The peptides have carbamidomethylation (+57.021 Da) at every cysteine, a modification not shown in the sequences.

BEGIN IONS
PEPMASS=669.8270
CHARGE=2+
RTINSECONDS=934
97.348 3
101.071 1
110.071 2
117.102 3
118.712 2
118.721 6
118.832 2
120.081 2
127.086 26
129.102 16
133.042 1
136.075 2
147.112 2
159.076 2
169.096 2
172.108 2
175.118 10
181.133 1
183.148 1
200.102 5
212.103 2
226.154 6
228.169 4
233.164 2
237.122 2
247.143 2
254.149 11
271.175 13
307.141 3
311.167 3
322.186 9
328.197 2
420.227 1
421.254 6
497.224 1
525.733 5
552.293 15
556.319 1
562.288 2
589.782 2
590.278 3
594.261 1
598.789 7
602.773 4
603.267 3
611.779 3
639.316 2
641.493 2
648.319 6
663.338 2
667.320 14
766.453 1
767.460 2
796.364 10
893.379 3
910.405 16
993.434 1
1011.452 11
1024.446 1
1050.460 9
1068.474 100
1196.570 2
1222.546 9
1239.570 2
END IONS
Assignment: VK[+43.0058]GTNEDMVFR
Assignment confidence: likely
Next best: [+43.0058]-VKGTNEDMVFR, long shot
These differ only in where the modification sits.
From protein: EGF-like repeat and discoidin I-like domain-containing protein 3 (EDIL3, A0A8C0Q139)
Position in protein: 262-272
Taxon: Canis lupus
Neutral mass: 1337.639 Da
Labelled peaks (first sequence): 175.118 y1; 322.186 y2; 421.254 y3; 552.293 y4; 667.320 y5; 796.364 y6; 910.405 y7; 1011.452 y8; 1068.474 y9; 1239.570 y10; 271.175 b2; 328.197 b3; 893.379 y7-NH3; 993.434 y8-H2O; 497.224 y8-H2O^2; 1050.460 y9-H2O; 525.733 y9-H2O^2; 1222.546 y10-NH3; 611.779 y10-NH3^2; 254.149 b2-NH3; 311.167 b3-NH3; 159.076 GT internal; 247.143 VF internal; 120.081 Imm-F

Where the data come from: Derived from Canis lupus lupus. Recorded for this sample: material: periodontal ligament stem cells. Digestion of the proteins employed trypsin. Spectra from Q Exactive.